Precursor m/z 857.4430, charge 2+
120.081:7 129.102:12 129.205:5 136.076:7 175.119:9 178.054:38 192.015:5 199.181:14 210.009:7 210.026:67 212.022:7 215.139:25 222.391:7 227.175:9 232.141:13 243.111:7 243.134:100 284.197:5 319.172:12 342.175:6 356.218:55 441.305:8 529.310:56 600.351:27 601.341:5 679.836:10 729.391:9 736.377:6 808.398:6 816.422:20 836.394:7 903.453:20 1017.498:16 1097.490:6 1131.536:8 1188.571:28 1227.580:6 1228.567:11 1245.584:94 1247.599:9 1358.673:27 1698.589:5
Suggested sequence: LEILGGNNSSEAPLSGR
Probability: 99%
PTMs: none
Theoretical neutral mass: 1712.8693 Da
Intensity explained: 73%
Bonds covered: 14 of 16
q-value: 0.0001
Precursor neutral mass: 1712.871 Da
Residues whose order the peaks leave open: L1-E2, P13-L14
Fragment annotation: y1 at 175.119; internal IL-CO at 199.181; a2 at 215.139; internal IL at 227.175; y2 at 232.141; b2 at 243.134; internal ILG at 284.197; y3 at 319.172; internal LGGN at 342.175; b3 at 356.218; y5 at 529.310; y6 at 600.351; y14++ at 679.836; y7 at 729.391; y15++ at 736.377; y8 at 816.422; y9 at 903.453; y10 at 1017.498; y11 at 1131.536; y12 at 1188.571; y13-H2O at 1227.580; y13-NH3 at 1228.567; y13 at 1245.584; y14 at 1358.673

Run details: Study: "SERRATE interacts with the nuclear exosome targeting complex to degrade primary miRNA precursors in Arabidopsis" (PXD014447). This one is from Arabidopsis thaliana. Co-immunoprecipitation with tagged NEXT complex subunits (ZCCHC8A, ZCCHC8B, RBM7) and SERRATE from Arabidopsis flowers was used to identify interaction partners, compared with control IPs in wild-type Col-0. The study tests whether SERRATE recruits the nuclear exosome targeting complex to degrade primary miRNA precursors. The sample was digested using trypsin. The peptides were measured on Q Exactive.